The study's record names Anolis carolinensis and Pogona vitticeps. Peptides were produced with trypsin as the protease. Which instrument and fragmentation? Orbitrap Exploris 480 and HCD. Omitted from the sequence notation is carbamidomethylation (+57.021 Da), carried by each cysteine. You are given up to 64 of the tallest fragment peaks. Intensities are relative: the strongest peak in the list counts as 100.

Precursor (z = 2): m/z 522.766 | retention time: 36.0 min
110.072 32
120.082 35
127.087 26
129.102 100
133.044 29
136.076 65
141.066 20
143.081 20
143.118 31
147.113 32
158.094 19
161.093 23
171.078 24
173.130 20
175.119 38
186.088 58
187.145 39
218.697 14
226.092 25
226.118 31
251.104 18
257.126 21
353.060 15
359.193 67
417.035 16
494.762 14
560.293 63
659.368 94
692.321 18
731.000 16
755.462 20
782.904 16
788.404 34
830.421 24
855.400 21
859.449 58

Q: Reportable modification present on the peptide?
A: Modifications to report: none.

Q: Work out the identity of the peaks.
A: y1 +R = 175.119 | y4 +AQW = 560.293 | y5 +V = 659.368 | y6 +E = 788.404 | y7 +A = 859.449 | b2 +AN = 186.088 | b3 +A = 257.126 | a2 = 158.094

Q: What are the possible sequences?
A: ANAEVAQWR [confident]

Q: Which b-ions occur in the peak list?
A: b2 and b3.

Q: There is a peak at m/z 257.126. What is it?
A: The signal at m/z 257.126 corresponds to b3, namely the first 3 residues (ANA), charge 1+.

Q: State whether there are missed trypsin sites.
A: No, none.